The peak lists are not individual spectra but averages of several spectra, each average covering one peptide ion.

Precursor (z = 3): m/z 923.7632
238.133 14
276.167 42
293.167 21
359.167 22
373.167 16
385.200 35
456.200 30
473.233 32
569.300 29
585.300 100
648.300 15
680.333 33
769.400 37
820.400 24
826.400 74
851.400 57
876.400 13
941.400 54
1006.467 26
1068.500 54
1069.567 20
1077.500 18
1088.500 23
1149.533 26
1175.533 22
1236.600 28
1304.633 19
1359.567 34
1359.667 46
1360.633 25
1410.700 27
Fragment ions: 585.300 y5; 826.400 y8; 851.400 y17++; 941.400 y9; 1068.500 b12; 1359.667 y13; 276.167 y2; 769.400 y7; 385.200 y7++; 680.333 y13++; 473.233 b5; 456.200 b5-NH3; 1236.600 b14; 1410.700 b16; 1088.500 y10; 1175.533 y11; 359.167 b4
Hits: {"GGPFNPSSGGPLPASSPSSFDGPSPPDTR": "fairly confident"}
Molecular formula: C120H177N33O43
Calculated mass: 2768.2678 Da
Matched intensity: 70%
Cleavages seen: 12 of 28
Protein: SH3 and multiple ankyrin repeat domains protein 1 (Shank1, Q9WV48)

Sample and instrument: Sampled organism(s): Rattus norvegicus. Fragmented by CID.